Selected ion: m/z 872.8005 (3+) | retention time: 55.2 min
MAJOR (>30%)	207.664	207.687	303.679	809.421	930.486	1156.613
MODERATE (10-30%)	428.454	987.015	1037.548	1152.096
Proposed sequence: AELTQTILEGFFPQVDAAARPVSR (confidence 60%)
Measured neutral mass: 2615.380 Da
Matched peaks: 809.421 (y15^2), 930.486 (y17^2), 987.015 (y18^2), 1037.548 (y19^2), 1152.096 (y21^2)

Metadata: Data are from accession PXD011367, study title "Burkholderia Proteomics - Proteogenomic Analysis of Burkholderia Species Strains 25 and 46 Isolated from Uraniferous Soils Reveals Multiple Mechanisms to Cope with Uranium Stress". Taxon: Burkholderia sp. H5.7(2011). Digestion was done with trypsin. Mass spectrometer: Q Exactive.